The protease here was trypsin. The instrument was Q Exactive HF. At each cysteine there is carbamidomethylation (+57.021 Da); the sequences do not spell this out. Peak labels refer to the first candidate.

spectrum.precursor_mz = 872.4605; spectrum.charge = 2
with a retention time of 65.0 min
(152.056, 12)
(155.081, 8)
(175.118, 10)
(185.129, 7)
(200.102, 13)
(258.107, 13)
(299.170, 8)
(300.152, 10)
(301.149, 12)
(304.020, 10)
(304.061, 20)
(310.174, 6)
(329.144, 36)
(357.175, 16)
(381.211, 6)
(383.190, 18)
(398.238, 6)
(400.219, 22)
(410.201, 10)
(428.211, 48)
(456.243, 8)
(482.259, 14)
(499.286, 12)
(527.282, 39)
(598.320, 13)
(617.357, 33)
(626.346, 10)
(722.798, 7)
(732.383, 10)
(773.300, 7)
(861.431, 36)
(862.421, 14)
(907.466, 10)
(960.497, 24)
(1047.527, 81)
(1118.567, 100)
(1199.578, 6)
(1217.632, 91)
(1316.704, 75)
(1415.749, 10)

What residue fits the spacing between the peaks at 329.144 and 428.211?
The difference is 99.067, which corresponds to valine (V), residue mass 99.068.

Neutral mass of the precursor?
Using (m/z − 1.00728) × 2, the mass is 1742.906 Da.

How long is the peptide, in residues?
17 amino acid residues.

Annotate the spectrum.
m/z 175.118: y1
m/z 200.102: b3
m/z 258.107: int. GAE
m/z 300.152: int. AEV
m/z 301.149: a4
m/z 329.144: b4
m/z 357.175: int. GAEV
m/z 400.219: a5
m/z 410.201: b5-H2O
m/z 428.211: b5
m/z 499.286: y4-NH3
m/z 527.282: b6
m/z 617.357: y5
m/z 626.346: b7
m/z 732.383: y6
m/z 861.431: y7
m/z 960.497: y8
m/z 1047.527: y9
m/z 1118.567: y10
m/z 1217.632: y11
m/z 1316.704: y12
m/z 1415.749: y13

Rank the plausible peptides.
AGAEVVVASVEDTEIVR
How sure: 99%